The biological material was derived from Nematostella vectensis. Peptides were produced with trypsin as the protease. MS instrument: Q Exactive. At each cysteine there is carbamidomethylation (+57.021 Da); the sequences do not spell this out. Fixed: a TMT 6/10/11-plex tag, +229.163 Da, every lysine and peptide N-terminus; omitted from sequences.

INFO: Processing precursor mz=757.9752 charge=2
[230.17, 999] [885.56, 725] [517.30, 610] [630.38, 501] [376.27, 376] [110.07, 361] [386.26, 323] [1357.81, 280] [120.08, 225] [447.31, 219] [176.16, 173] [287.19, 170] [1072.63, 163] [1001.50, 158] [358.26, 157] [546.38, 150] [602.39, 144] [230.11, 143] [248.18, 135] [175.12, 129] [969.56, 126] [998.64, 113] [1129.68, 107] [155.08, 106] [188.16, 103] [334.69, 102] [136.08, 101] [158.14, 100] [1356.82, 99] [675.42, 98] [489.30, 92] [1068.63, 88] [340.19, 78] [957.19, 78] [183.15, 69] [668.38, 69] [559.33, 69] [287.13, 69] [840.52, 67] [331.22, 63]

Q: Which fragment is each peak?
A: tag ion = 230.17 | b1 = 287.19 | int. PLE = 340.19 | a2 = 358.26 | y1 = 376.27 | b2 = 386.26 | y2 = 447.31 | a3 = 489.30 | b3 = 517.30 | y3 = 546.38 | a4 = 602.39 | b4 = 630.38 | y4 = 675.42 | b6 = 840.52 | y6 = 885.56 | b7 = 969.56 | y7 = 998.64 | b8 = 1068.63 | y8 = 1129.68

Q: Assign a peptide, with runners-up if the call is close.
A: GVMLPLEVAK
Confidence: 99%
Competing matches: nothing close

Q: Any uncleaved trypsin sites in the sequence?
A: Zero missed sites.

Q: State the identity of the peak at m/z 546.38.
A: The signal at m/z 546.38 corresponds to y3, namely the last 3 residues (VAK), charge 1+.